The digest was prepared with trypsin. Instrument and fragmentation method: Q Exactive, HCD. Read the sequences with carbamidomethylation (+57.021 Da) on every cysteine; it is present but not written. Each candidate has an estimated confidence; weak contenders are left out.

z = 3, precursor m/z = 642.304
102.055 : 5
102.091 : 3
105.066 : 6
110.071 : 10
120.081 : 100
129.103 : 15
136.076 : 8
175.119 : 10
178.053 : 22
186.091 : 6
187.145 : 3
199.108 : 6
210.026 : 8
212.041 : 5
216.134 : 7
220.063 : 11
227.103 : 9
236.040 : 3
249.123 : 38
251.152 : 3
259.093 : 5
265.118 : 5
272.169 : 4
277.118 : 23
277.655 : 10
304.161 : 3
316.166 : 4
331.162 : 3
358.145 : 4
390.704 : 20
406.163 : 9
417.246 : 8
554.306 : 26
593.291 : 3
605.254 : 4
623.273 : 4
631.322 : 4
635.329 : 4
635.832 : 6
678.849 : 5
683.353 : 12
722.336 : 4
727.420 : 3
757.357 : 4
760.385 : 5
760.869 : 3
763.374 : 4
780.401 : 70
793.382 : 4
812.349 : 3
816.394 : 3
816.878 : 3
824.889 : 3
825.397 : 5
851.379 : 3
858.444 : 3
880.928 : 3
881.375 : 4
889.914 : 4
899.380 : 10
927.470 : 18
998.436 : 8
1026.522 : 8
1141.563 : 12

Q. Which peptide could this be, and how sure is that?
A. FEEYSKDVFPEHLER 90%

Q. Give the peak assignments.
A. 120.081 [imm. F]; 780.401 [y6]; 249.123 [a2]; 554.306 [y4]; 277.118 [b2]; 390.704 [y6(2+)]; 927.470 [y7]; 683.353 [y5]; 1141.563 [y9]; 277.655 [y4(2+)]; 175.119 [y1]; 110.071 [imm. H]; 899.380 [b7]; 406.163 [b3]; 227.103 [internal-PE]; 417.246 [y3]; 136.076 [imm. Y]; 998.436 [b8]; 216.134 [internal-SK]; 635.832 [y10(2+)+i]; 199.108 [internal-PE-CO]; 102.055 [imm. E]; 678.849 [y11(2+)]; 760.385 [y12(2+)]; 259.093 [internal-EE]; 635.329 [y10(2+)]; 763.374 [y6-NH3]; 881.375 [b7-H2O]; 816.394 [y13-NH3(2+)]; 304.161 [y2]; 331.162 [internal-SKD]; 251.152 [internal-HL]

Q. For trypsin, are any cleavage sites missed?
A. 1 left uncut: after K6.

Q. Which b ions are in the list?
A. b2, b3, b7 and b8.

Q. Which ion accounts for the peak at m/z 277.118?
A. The signal at m/z 277.118 corresponds to b2, namely the first 2 residues (FE), charge 1+.

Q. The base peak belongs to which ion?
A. The peak at m/z 120.081 is imm. F: the immonium ion of phenylalanine.